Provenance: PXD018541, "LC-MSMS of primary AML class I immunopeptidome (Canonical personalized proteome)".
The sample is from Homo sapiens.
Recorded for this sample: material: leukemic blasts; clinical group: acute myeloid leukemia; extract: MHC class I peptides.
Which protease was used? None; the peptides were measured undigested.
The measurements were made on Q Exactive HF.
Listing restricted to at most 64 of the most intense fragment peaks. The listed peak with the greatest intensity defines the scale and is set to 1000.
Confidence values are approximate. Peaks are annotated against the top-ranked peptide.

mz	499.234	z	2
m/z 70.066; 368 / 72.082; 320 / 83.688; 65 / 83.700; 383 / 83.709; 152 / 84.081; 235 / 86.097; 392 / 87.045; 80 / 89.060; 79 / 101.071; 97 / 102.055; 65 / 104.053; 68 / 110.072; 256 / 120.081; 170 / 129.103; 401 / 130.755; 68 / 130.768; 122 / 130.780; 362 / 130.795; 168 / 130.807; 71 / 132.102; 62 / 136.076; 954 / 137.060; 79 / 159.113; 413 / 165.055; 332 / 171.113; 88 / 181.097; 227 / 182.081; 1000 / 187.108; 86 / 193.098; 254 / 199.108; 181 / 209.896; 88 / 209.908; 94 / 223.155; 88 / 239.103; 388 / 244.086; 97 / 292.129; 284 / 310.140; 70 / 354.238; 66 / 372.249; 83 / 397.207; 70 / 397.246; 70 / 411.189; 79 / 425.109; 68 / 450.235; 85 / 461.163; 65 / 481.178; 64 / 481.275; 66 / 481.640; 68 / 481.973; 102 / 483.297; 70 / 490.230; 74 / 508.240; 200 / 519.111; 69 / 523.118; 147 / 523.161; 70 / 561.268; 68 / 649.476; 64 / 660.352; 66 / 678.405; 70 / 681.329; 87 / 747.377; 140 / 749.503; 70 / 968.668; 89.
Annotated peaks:
m/z 182.081: y1
m/z 136.076: imm(Y)
m/z 239.103: y2
m/z 70.066: imm(P)
m/z 292.129: b2
m/z 508.240: y5
m/z 101.071: imm(Q)
m/z 411.189: y4
m/z 490.230: b4
m/z 310.140: y3
m/z 397.207: internal PTPT
Candidate peptides: {"YQPTPTAGY": "99%"}
PTMs: none; Molecular formula: C46H64N10O15; Intensity explained: 33%; Bonds covered: 6 of 8; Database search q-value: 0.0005; Protein: Hepatocyte growth factor-regulated tyrosine kinase substrate (HGS, O14964); Position in protein: 663-671; Protein's organism: Homo sapiens; Measured neutral mass: 996.453 Da